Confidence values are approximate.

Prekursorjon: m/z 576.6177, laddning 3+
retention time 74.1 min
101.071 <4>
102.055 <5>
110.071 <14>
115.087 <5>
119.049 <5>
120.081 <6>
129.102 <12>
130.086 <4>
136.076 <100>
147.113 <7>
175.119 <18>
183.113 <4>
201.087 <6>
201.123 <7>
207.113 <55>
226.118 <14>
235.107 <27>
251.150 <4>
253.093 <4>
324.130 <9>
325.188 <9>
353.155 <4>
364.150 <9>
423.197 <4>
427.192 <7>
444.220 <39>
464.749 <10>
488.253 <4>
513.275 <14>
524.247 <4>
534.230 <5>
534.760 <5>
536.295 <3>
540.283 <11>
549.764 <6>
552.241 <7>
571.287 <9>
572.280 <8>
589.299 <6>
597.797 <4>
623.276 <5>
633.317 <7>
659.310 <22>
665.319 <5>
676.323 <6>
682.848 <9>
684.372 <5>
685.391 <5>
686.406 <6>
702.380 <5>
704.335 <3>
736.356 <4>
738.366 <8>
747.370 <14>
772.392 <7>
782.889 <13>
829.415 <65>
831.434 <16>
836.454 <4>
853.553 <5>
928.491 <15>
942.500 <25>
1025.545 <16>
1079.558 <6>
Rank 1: YAEVADHLGLSQPGDR 99%
Mods: none
Chemical formula: C74H114N22O26
Monoisotopic mass: 1726.8275 Da
Precursor error: +2.2 ppm
Matched intensity: 70%
Bonds covered: 13 of 15
Organism: Vibrio cholerae
Measured neutral mass: 1726.831 Da
Order taken from the database: P13-D15
Assignments: 101.071 (Imm-Q) | 102.055 (Imm-E) | 110.071 (Imm-H) | 136.076 (Imm-Y) | 175.119 (y1) | 183.113 (int LS-H2O) | 201.087 (int AE) | 201.123 (int LS) | 207.113 (a2) | 226.118 (int QP) | 235.107 (b2) | 251.150 (int HL) | 253.093 (int DH) | 324.130 (int ADH) | 364.150 (b3) | 423.197 (int VADH) | 427.192 (y4-NH3) | 444.220 (y4) | 540.283 (y10++) | 572.280 (y5) | 597.797 (y11++) | 633.317 (y12++) | 659.310 (y6) | 682.848 (y13++) | 738.366 (y14-H2O++) | 747.370 (y14++) | 772.392 (y7) | 782.889 (y15++) | 829.415 (y8) | 942.500 (y9) | 1079.558 (y10)

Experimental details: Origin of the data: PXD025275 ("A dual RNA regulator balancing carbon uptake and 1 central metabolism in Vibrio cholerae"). Material from Vibrio cholerae O1 biovar El Tor str. N16961 was analysed. Sample conditions: material: cell lysate immunoprecipitate; genotype: wild type with empty vector control; treatment: anti-FLAG pull-down; medium: LB; time: mid-log phase. Proteins were subjected to digestion with trypsin. Tandem mass spectra were obtained on Q Exactive Plus by means of HCD fragmentation.